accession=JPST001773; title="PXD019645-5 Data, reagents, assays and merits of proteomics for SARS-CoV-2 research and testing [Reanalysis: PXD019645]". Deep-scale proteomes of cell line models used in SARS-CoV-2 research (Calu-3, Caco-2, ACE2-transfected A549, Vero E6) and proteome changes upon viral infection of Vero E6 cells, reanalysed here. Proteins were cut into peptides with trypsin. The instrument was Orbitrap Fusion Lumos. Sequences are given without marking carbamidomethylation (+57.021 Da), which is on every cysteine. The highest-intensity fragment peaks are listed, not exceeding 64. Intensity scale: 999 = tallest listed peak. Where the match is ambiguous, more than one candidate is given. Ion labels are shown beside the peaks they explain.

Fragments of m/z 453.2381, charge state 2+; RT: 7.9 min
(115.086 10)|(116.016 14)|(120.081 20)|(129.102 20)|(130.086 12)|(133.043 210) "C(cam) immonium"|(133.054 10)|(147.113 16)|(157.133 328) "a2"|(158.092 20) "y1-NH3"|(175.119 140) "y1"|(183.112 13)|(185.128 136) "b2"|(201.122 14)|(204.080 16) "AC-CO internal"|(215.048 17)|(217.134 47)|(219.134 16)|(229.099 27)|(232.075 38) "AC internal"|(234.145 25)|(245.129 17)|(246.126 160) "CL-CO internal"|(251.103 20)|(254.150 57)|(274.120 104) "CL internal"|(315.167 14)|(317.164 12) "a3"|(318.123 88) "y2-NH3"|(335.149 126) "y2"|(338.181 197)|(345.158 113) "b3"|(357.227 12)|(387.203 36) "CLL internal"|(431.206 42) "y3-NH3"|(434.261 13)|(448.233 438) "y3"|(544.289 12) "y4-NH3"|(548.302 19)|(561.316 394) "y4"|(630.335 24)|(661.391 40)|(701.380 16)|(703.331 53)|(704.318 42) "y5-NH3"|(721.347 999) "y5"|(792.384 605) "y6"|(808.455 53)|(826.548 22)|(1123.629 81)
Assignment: LACLLCR [99%]
Modifications: only the fixed ones
Formula: C37H68N12O10S2
Monoisotopic mass: 904.4623 Da
Cleavages seen: 6 of 6
Stretches of unproven order: none